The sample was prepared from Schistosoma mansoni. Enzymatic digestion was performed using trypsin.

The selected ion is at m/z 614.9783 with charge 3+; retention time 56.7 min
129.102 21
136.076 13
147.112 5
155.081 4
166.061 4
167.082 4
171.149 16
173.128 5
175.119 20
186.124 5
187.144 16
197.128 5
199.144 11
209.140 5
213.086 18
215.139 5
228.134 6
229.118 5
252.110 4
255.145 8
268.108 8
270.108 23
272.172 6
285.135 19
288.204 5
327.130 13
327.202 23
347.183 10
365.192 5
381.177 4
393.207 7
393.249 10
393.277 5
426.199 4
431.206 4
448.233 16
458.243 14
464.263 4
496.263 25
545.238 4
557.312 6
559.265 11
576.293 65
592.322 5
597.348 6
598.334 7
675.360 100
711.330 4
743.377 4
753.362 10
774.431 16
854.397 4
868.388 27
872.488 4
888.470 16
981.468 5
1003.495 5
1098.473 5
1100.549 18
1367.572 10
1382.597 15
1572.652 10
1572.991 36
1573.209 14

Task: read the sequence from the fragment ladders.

A neutral mass of 1841.913 Da follows from the precursor at m/z 614.9783 with charge 3+.

y series, read from the C-terminus, starting from water plus a proton (19.018):
y1 175.119: +156.101 = R
y2 288.204: +113.085 = L/I
y3 448.233: +160.029 = C(+57.02)
y4 576.293: +128.060 = Q
y5 675.360: +99.067 = V
y6 774.431: +99.071 = V
y7 888.470: +114.039 = N
y8 1003.495: +115.025 = D
y9 1100.549: +97.054 = P
Step from the final y ion to the whole peptide (MH+): 742.37 = an unread stretch

In the b series, reading runs from the N-terminus and begins at a proton (1.007):
b2 199.144: +198.137 = a mass that would fit V + V
b3 327.202: +128.058 = Q
b4 458.243: +131.041 = M
b5 557.312: +99.069 = V
b(n) 743.377: +186.065 = a gap (could be W, or A + D, or E + G, in either order)

Result: [198.137]QMV[186.065]PDNVVQC(+57.02)LR, incomplete where a mass is shown. L stands for leucine or isoleucine, which have the same mass.

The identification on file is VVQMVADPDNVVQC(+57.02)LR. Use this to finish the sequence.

198.137 = VV (calculated 198.137)
186.065 = AD (calculated 186.064)
Total: 1841.913 Da calculated, 1841.913 Da from the precursor.

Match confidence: high
Fragment matches: 171.149 a2+ | 175.119 y1+ | 199.144 b2+ | 213.086 int. DP | 228.134 int. VQ | 288.204 y2+ | 327.130 int. PDN | 327.202 b3+ | 426.199 int. PDNV | 431.206 y3-NH3+ | 448.233 y3+ | 458.243 b4+ | 557.312 b5+ | 559.265 y4-NH3+ | 576.293 y4+ | 675.360 y5+ | 743.377 b7+ | 774.431 y6+ | 888.470 y7+ | 1003.495 y8+ | 1100.549 y9+
Looks chimeric with: FHDEGDREPGLEPGDLIITLDEQPHSR [z=5] - 285.135 b2+ | 496.263 y4+ | 753.362 y6+ | 868.388 y7+ | 981.468 y8+ | 1382.597 b12+